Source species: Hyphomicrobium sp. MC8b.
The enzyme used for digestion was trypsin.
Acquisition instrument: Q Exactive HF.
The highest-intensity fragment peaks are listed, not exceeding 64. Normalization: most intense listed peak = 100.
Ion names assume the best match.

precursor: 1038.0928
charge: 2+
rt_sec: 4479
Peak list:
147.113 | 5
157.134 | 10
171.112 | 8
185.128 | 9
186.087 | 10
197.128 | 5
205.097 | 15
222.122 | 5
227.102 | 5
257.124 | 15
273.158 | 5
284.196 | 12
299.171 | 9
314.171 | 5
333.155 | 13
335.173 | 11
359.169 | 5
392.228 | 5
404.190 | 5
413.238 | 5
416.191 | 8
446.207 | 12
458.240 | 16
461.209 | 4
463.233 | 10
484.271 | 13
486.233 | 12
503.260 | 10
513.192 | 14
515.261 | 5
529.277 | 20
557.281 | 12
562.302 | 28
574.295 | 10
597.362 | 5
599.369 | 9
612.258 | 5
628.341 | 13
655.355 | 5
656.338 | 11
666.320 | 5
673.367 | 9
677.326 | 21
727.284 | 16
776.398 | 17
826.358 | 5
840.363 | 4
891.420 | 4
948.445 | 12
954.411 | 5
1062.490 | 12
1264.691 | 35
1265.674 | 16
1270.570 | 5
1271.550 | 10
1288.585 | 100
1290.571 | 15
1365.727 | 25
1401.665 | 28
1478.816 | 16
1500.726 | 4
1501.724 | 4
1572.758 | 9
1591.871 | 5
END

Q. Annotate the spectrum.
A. y1 (147.113); y5 (599.369); y11 (1264.691); y12 (1365.727); y13 (1478.816); b2 (185.128); b3 (314.171); b4 (413.238); b5 (484.271); b6 (597.362); a2 (157.134)

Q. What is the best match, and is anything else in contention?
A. ALEVAIITPPEARDPELLK, probability 0.99

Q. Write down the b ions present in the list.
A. b2, b3, b4, b5 and b6.

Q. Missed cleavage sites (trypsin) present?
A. After R13; 1 in total.

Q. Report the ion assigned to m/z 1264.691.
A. Peak m/z 1264.691 -> y11: the last 11 residues (PPEARDPELLK), charge 1+.